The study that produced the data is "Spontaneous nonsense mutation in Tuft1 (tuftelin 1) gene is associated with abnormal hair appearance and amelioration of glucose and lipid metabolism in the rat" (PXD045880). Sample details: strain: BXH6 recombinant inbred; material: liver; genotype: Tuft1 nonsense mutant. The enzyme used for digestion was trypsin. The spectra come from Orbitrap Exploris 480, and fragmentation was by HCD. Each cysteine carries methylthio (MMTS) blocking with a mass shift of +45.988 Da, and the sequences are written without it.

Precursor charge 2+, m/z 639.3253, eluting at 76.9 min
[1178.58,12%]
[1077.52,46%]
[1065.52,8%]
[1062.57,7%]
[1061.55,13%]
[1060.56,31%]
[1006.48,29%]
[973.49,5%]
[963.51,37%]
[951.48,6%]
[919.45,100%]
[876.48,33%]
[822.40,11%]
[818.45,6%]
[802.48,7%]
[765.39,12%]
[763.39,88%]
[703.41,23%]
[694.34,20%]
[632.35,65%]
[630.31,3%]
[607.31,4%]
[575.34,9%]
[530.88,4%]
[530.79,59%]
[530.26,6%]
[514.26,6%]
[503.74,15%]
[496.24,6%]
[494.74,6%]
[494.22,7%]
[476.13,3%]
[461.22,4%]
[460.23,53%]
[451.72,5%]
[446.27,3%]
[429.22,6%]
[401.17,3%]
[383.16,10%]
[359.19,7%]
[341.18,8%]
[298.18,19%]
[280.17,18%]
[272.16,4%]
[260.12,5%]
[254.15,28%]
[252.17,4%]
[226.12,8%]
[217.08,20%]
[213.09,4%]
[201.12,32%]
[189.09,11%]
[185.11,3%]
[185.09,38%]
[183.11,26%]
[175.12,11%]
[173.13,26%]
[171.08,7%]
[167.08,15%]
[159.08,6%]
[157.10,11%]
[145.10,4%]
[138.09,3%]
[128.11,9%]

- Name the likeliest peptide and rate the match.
  VTASPQSLCGLR [0.99]

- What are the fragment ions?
  157.10 → SP-CO internal
159.08 → AS internal
167.08 → SP-H2O internal
173.13 → a2
175.12 → y1
183.11 → b2-H2O
185.09 → SP internal
201.12 → b2
226.12 → PQ internal
254.15 → b3-H2O
260.12 → TAS internal
272.16 → b3
341.18 → b4-H2O
359.19 → b4
451.72 → y8-NH3 2+
460.23 → y8 2+
494.22 → y4
494.74 → y9-H2O 2+
503.74 → y9 2+
530.26 → y10-H2O 2+
607.31 → y5
630.31 → p-H2O 2+
694.34 → y6
822.40 → y7
919.45 → y8
1006.48 → y9
1077.52 → y10
1178.58 → y11

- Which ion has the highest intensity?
  m/z 919.45 represents y8, namely the last 8 residues (PQSLCGLR), charge 1+.

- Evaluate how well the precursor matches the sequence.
  Calculation gives m/z 639.3207, hence an error of +7.2 ppm.

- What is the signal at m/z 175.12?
  Ion: y1. m/z: 175.12. Corresponds to the last residue (R), charge 1+.

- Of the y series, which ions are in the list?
  y1, y4, y5, y6, y7, y8, y9, y10 and y11.